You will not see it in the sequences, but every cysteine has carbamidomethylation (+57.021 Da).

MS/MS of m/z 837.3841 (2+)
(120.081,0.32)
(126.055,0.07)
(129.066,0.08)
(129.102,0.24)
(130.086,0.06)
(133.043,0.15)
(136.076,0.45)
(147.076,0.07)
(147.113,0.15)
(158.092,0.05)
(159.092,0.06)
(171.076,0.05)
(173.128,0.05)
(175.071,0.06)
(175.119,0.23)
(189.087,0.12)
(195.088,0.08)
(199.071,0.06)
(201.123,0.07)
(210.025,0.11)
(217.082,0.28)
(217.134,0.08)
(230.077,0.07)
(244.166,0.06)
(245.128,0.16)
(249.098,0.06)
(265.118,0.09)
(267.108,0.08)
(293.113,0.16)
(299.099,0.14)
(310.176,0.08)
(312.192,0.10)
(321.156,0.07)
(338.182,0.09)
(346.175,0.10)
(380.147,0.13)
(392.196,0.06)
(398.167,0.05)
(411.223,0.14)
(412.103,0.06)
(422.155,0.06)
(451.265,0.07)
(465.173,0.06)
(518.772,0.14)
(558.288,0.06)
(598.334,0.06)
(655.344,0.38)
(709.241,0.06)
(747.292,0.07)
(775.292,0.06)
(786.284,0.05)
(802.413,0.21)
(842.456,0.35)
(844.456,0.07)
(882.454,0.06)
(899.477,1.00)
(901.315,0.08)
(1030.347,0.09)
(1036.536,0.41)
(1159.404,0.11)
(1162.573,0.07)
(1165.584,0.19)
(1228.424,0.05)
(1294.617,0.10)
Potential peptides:
* SEYEEHGPFFLYR | 99%
Elemental formula: C79H104N18O23; Theoretical neutral mass: 1672.7522 Da; Share of listed intensity explained: 61%; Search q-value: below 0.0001; From protein: Actin-like protein 7A (JEQ12_008756, A0A6P3YHC8); Location: 423-435; Taxon: Ovis aries
Fragment matches: 175.119: y1 +R | 338.182: y2 +Y | 451.265: y3 +L | 598.334: y4 +F | 842.456: y6 +PF | 899.477: y7 +G | 1036.536: y8 +H | 518.772: y8^2 | 1165.584: y9 +E | 1294.617: y10 +E | 217.082: b2 +SE | 380.147: b3 +Y | 775.292: b6 +EEH | 158.092: y1-NH3 | 321.156: y2-NH3 | 882.454: y7-NH3 | 199.071: b2-H2O | 189.087: a2 | 747.292: a6 | 195.088: internal HG | 217.134: internal PF-CO | 245.128: internal PF | 249.098: internal EH-H2O | 265.118: internal EY-CO | 267.108: internal EH | 293.113: internal EY | 392.196: internal PFF | 422.155: internal EYE | 120.081: imm F | 136.076: imm Y

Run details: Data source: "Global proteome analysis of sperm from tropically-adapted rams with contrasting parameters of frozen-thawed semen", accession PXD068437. Derived from Ovis aries. Label-free shotgun proteomics of sperm from tropically adapted hair rams classified as high or low semen freezability based on the loss of post-thaw motility. Each ram contributed two pooled sperm samples, from odd- and even-numbered collection days, each run in technical duplicate. The aim was to find proteins linked to sperm cryotolerance. The protease used was trypsin. Instrument used: Q Exactive Plus.